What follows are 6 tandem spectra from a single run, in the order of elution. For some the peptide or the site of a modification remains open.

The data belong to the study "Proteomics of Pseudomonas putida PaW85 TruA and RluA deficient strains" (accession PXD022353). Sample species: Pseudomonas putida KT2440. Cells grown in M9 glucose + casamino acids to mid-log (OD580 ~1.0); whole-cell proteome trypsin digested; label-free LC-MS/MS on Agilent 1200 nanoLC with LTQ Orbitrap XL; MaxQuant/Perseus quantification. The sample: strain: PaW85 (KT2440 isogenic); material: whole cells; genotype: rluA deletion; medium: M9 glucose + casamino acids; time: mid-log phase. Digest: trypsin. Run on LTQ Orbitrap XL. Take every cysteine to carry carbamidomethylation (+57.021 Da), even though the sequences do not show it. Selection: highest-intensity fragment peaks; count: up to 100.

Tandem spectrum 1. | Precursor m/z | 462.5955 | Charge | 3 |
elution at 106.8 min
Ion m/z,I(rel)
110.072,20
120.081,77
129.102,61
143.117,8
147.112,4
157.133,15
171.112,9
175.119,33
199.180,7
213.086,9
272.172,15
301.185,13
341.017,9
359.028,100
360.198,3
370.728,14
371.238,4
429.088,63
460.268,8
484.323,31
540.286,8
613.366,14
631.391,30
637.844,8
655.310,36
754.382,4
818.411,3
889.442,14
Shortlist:
- RTILFVDEVHR at M+1, probability 0.99
Explained intensity: 39% | Precursor neutral mass: 1384.765 Da (M+1 peak)
Fragment assignments:
- 110.072: Imm-H
- 120.081: Imm-F
- 175.119: y1
- 371.238: b3
- 484.323: b4
- 540.286: y4
- 631.391: b5
- 655.310: y5
- 754.382: y6

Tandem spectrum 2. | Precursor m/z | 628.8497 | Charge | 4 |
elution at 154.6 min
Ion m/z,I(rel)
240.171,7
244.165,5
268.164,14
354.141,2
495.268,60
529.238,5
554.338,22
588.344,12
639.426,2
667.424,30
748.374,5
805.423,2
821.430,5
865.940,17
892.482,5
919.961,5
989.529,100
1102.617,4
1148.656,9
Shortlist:
- VRGVAAIIGCDIHPLHNVSVLNR at M+2, probability 0.45
- VRGVAALIGCDIHPLHNVSVLNR at M+2, probability 0.15
These differ only by I and L, which have the same mass.
Precursor neutral mass: 2511.370 Da (M+2 peak)
Fragment assignments, taking the likeliest candidate:
- 554.338: b6
- 588.344: y5
- 639.426: a7
- 667.424: b7
- 865.940: y15 2+
- 1102.617: b21-H2O 2+
- 1148.656: y10

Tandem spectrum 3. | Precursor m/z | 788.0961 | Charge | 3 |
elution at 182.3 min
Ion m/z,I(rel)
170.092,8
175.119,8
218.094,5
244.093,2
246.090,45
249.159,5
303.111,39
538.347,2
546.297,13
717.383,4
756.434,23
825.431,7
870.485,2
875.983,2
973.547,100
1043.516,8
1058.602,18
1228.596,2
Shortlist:
- NMGLPVSQLIVATNRNDILHR at M+1, probability 0.75
- NMGLPISQLVVATNRNDILHR at M+1, probability 0.05
Precursor neutral mass: 2361.266 Da (M+1 peak)
Fragment assignments, taking the likeliest candidate:
- 175.119: y1
- 218.094: a2
- 246.090: b2
- 303.111: b3
- 538.347: y4
- 973.547: y17 2+
- 1058.602: y19 2+

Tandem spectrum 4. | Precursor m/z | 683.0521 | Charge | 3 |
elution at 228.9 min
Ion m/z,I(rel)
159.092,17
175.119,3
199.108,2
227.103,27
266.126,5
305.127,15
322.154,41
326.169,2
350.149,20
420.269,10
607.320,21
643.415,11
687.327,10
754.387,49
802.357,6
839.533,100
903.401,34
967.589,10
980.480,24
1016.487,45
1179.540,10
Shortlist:
- HQVEIFPEVQPVLEILR at M+1, probability 0.98
Explained intensity: 57% | Precursor neutral mass: 2046.134 Da (M+1 peak)
Fragment assignments:
- 175.119: y1
- 199.108: int. PE-CO
- 227.103: int. PE
- 266.126: b2
- 326.169: int. PEV
- 420.269: y7 2+
- 607.320: b5
- 643.415: y5
- 754.387: b6
- 839.533: y7
- 967.589: y8
- 980.480: b8

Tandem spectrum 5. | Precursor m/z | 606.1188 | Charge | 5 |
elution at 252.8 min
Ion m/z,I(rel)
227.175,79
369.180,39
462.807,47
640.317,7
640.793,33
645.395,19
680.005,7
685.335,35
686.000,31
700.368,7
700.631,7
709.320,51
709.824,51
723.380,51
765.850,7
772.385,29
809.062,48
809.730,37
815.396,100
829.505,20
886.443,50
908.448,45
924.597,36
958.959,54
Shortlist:
- LLAATIEFLHTATLLHDDVVDMSGMRR at M+1, probability 0.90
Explained intensity: 50% | Precursor neutral mass: 3025.558 Da (M+1 peak)
Fragment assignments:
- 227.175: b2
- 369.180: y6 2+
- 640.793: y11 2+
- 685.335: y18 3+
- 709.320: y12 2+
- 709.824: y12 2+ M+1
- 765.850: y13 2+
- 886.443: y23 3+
- 908.448: y16 2+
- 958.959: y17 2+

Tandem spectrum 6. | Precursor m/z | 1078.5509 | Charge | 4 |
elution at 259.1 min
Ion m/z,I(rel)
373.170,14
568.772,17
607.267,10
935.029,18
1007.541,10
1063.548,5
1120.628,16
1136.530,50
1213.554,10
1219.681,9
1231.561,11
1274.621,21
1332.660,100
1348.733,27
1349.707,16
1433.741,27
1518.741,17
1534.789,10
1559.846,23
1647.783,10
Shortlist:
- TAELAMQQEGTAIVPPALLDEVTALVEWPVPLVCSFEER at M+2, probability 0.60
Precursor neutral mass: 4310.174 Da (M+2 peak)
Fragment assignments:
- 568.772: y9 2+
- 1136.530: y9
- 1213.554: b12-H2O
- 1231.561: b12
- 1332.660: y11
- 1433.741: y25 2+
- 1518.741: y12
- 1647.783: y13